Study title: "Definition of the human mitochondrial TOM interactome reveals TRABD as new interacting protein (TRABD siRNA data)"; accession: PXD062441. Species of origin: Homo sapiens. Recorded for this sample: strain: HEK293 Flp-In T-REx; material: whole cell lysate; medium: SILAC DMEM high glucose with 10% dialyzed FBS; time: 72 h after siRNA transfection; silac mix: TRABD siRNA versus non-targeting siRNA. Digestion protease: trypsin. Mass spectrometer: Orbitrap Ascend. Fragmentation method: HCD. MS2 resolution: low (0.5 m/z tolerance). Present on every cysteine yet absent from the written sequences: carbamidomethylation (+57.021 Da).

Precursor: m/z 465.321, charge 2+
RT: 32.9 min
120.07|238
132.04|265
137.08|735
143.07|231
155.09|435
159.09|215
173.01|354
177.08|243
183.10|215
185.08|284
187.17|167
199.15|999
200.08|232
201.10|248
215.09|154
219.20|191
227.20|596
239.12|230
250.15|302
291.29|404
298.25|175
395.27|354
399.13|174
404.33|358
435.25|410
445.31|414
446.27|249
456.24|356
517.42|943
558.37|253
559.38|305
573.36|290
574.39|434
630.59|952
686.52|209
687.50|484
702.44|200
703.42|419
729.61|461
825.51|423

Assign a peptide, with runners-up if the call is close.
{"EAVLLLK[+8.0142]K[+8.0142]": "high"}

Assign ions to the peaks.
630.59 -> y5; 517.42 -> y4; 137.08 -> y1-18; 729.61 -> y6; 155.09 -> y1; 291.29 -> y2; 404.33 -> y3; 456.24 -> parent-18^2; 173.01 -> a2; 395.27 -> b4-18; 201.10 -> b2; 183.10 -> b2-18

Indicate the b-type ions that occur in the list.
b2.

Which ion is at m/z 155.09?
Ion: y1. m/z: 155.09. Corresponds to the last residue (K), charge 1+.

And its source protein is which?
Large ribosomal subunit protein uL4 (RPL4, P36578), residues 166 to 173.

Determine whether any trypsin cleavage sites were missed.
None present.